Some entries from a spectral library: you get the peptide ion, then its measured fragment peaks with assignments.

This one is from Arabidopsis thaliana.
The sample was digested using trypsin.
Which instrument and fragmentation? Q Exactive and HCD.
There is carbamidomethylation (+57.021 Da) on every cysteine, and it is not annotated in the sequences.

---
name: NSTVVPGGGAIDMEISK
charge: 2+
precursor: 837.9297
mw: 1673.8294
mzs: [120.081, 129.102, 136.076, 147.113, 173.129, 173.425, 173.443, 174.088, 185.092, 201.125, 202.083, 213.087, 219.150, 233.129, 234.144, 242.150, 247.145, 258.145, 261.123, 267.110, 270.146, 285.120, 301.152, 303.130, 310.140, 340.162, 347.228, 366.179, 367.159, 376.153, 384.188, 402.198, 424.187, 445.210, 453.248, 465.250, 473.203, 480.244, 483.255, 501.269, 550.262, 568.274, 585.375, 587.794, 591.272, 607.314, 608.308, 608.787, 679.338, 699.314, 722.336, 736.367, 793.385, 828.356, 941.432, 956.450, 1020.503, 1077.522, 1119.503, 1156.557, 1174.578, 1216.563, 1217.551, 1273.641]
intensities: [347, 74, 160, 113, 39, 218, 41, 63, 253, 111, 300, 412, 472, 435, 77, 77, 89, 33, 289, 214, 79, 841, 38, 184, 75, 149, 56, 106, 57, 72, 1000, 323, 76, 83, 143, 63, 91, 123, 69, 63, 84, 181, 36, 227, 63, 185, 125, 453, 36, 36, 127, 183, 624, 247, 120, 646, 60, 86, 121, 34, 721, 216, 141, 80]
label: [null, "y1-H2O", null, "y1", null, null, null, "a2", null, null, "b2", null, null, null, "y2", "int(GAI)", null, null, null, null, null, "b3-H2O", null, "b3", null, "int(PGGGA)", "y3", null, null, null, "b4-H2O", "b4", null, null, "int(PGGGAI)", null, null, null, "b5-H2O", "b5", null, null, null, "y12++", null, "y5", null, null, null, null, "y6", null, null, null, null, null, "y10", "y11", null, "y12-H2O", "y12", null, null, "y13"]
Confidence: 90%

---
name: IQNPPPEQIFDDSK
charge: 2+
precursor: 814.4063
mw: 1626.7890
mzs: [110.072, 120.081, 129.102, 131.118, 133.061, 136.076, 147.113, 159.077, 173.419, 173.438, 183.149, 184.109, 186.088, 187.108, 199.072, 199.181, 201.123, 215.103, 215.138, 216.098, 217.081, 225.124, 227.176, 234.110, 234.145, 239.114, 242.150, 243.110, 249.160, 270.109, 277.154, 279.097, 284.123, 286.141, 293.113, 296.125, 330.137, 331.123, 335.193, 355.159, 356.195, 385.136, 434.261, 452.215, 472.242, 551.261, 563.306, 565.303, 586.307, 588.286, 611.267, 636.810, 650.335, 779.365, 797.404, 878.440, 926.456, 942.422, 1000.581, 1055.496, 1078.508, 1126.530, 1175.562, 1272.609]
intensities: [202, 148, 209, 280, 158, 520, 208, 148, 153, 232, 155, 154, 146, 228, 162, 153, 207, 748, 155, 387, 249, 282, 262, 224, 458, 152, 1000, 364, 344, 155, 235, 145, 198, 440, 213, 212, 175, 191, 358, 231, 275, 150, 210, 179, 246, 143, 188, 155, 167, 575, 145, 552, 222, 161, 257, 192, 252, 174, 144, 207, 227, 233, 315, 217]
label: [null, "imm(F)", "y1-H2O", null, null, null, "y1", null, null, null, null, null, null, null, null, null, null, null, null, null, null, "b2-NH3", null, null, "y2", null, "b2", null, null, null, null, null, null, null, null, null, null, null, null, "int(PEQ)", "b3", null, null, "int(PPEQ)", null, null, null, "int(PPEQI)", null, "y10++", "y5", "y11++", null, null, null, null, null, null, null, null, "y9", null, "y10", "y11"]
Confidence: 99%

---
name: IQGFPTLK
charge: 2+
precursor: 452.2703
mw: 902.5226
mzs: [104.053, 120.081, 129.103, 130.087, 131.118, 136.076, 143.118, 147.113, 155.118, 157.134, 166.087, 171.114, 173.431, 175.120, 181.098, 183.113, 185.128, 187.090, 189.124, 190.073, 199.109, 200.140, 208.098, 208.133, 215.140, 225.124, 228.135, 229.653, 235.094, 242.150, 260.198, 263.089, 264.091, 267.134, 268.137, 294.182, 302.151, 312.194, 317.218, 321.117, 321.167, 361.246, 363.209, 371.230, 385.186, 386.722, 387.228, 399.729, 416.193, 433.317, 434.249, 440.289, 458.298, 496.221, 498.273, 501.284, 561.336, 605.370, 662.388, 675.384, 772.439, 773.425, 790.450, 798.446]
intensities: [209, 462, 326, 193, 488, 85, 130, 384, 209, 179, 180, 128, 151, 97, 282, 212, 140, 429, 132, 94, 176, 650, 143, 149, 101, 186, 96, 82, 471, 198, 309, 109, 132, 191, 290, 280, 106, 88, 135, 102, 131, 164, 89, 111, 129, 175, 96, 79, 137, 95, 89, 241, 1000, 147, 98, 83, 96, 86, 599, 527, 94, 376, 161, 91]
label: [null, "imm(F)", "y1-H2O", "y1-NH3", null, null, null, "y1", null, null, null, null, null, null, null, null, null, null, null, null, null, null, null, null, null, "b2-NH3", null, "y4++", null, "b2", "y2", null, null, null, null, "y5-H2O++", "int(GFP)", "int(PTL)", null, null, null, "y3", null, null, null, "y7-H2O++", null, null, null, null, null, "y4-H2O", "y4", null, null, null, null, "y5", "y6", null, "y7-H2O", "y7-NH3", "y7", null]
Confidence: 99%

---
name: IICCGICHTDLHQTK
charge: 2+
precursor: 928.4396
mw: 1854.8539
mzs: [110.071, 126.055, 129.102, 133.043, 138.055, 147.113, 168.066, 173.426, 175.119, 178.064, 199.180, 204.086, 227.175, 248.162, 251.150, 261.155, 266.124, 274.122, 321.070, 358.211, 359.193, 372.225, 376.220, 378.091, 379.211, 387.207, 463.180, 473.237, 491.174, 513.286, 599.349, 604.263, 626.362, 627.251, 690.367, 691.387, 691.774, 698.398, 717.345, 726.831, 735.340, 740.828, 741.392, 742.336, 749.348, 764.315, 804.860, 805.344, 806.843, 807.357, 815.351, 842.437, 863.392, 864.425, 871.889, 892.403, 910.435, 911.385, 919.437, 919.930, 979.502, 1045.569, 1113.539, 1139.525]
intensities: [390, 83, 337, 583, 235, 106, 112, 733, 124, 98, 999, 227, 356, 288, 99, 110, 104, 128, 222, 457, 530, 381, 301, 480, 96, 356, 136, 1000, 317, 483, 112, 340, 449, 95, 115, 292, 84, 229, 121, 363, 123, 106, 100, 306, 89, 97, 198, 116, 348, 84, 692, 302, 89, 267, 106, 92, 314, 114, 125, 223, 216, 375, 101, 347]
label: ["imm(H)", null, "y1-H2O", "imm(C(cam))", null, "y1", null, null, null, null, "a2", null, "b2", "y2", "int(LH)", null, "int(HQ)", "int(IC)", "int(CC)", "y3-H2O", "y3-NH3", null, "y3", "int(CCG)", "int(LHQ)", "b3", null, null, "int(ICCG)", "y4", null, "b5", "y5", null, null, null, null, null, "b6", "y12-NH3++", "y12++", "b12++", "y6", null, null, null, "b13++", null, "y13-NH3++", null, "y13++", "y7", "y14-NH3++", null, "y14++", null, null, null, "precursor-H2O++", "precursor-NH3++", "y8", null, null, "y9"]
Confidence: 99%